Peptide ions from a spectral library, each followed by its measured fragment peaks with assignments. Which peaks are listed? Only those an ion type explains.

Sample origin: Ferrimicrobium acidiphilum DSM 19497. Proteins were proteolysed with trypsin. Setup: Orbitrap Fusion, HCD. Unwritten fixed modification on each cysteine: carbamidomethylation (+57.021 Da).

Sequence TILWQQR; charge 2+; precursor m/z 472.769
101.071 2 imm(Q)
159.091 2 imm(W)
175.119 3 y1
187.144 72 a2
215.139 27 b2
272.175 3 internal LW-CO
300.170 4 internal LW
303.177 2 y2
309.161 3 y4²⁺
328.224 3 b3
365.704 7 y5²⁺
414.210 2 y3-NH3
431.236 16 y3
617.315 44 y4
730.399 100 y5
ID confidence: 0.99

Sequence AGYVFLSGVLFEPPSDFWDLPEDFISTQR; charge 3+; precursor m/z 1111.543
159.092 3 imm(W)
302.116 2 internal WD
397.172 5 internal PPSD
404.221 3 y3
491.257 11 y4
546.771 18 y9²⁺
603.311 5 y10²⁺
604.338 4 y5
651.352 6 b6
738.389 5 b7
751.410 7 y6
777.381 3 b8-H2O
795.403 4 b8
866.449 11 y7
894.474 15 b9
995.485 7 y8
1007.550 10 b10
1016.972 3 y17-NH3²⁺
1025.482 75 y17²⁺
1092.532 100 y9
1154.614 9 b11
1205.617 11 y10
1265.646 4 b12-H2O
1283.666 15 b12
1320.641 18 y11
1506.728 9 y12
ID confidence: 0.99